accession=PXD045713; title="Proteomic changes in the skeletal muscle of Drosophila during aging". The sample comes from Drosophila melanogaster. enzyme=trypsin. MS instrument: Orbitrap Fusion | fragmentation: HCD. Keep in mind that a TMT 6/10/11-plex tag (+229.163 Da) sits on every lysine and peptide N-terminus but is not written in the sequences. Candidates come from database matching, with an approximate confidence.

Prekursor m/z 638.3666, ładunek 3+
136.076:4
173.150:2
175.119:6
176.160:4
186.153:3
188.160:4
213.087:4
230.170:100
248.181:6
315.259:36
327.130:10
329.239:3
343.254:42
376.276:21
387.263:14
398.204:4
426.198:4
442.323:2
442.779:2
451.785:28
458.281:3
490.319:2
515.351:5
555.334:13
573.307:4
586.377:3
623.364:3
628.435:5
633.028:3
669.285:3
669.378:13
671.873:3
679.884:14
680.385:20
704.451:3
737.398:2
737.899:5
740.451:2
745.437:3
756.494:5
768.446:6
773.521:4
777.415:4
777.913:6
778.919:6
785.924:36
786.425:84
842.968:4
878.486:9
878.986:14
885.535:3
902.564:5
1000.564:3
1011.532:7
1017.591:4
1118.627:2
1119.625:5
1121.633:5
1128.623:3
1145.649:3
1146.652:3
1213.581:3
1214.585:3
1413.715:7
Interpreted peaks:
  376.28 y1
  773.52 y5
  387.26 y5 2+
  902.56 y6
  451.79 y6 2+
  1017.59 y7
  1145.65 y8
  679.88 y10 2+
  737.40 y11 2+
  785.92 y12 2+
  343.25 b1
  555.33 b3
  669.38 b4
  768.45 b5
  1011.53 b7
  515.35 y2-NH3
  628.44 y3-NH3
  756.49 y5-NH3
  885.54 y6-NH3
  442.78 y6-H2O 2+
  1000.56 y7-NH3
  1128.62 y8-NH3
  777.42 y12-NH3 2+
  315.26 a1
  740.45 a5
  213.09 int PD
  327.13 int PDN
  426.20 int PDNV
  669.29 int PDNVQD
  230.17 whole tag
  680.39 y10 2+ isotope
  777.91 y12-NH3 2+ isotope
  1146.65 y8 isotope
Ranked matches:
1. IPDNVQDEGALRK, probability 99%
Mods: only the fixed ones
Calculated monoisotopic mass: 1912.0784 Da
Explained intensity: 67%
Bond coverage: 9 of 12
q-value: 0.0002
Protein: Protein ecdysoneless (ecd, Q9W032)
Protein's organism: Drosophila melanogaster
Order not shown by the fragments: G9-R12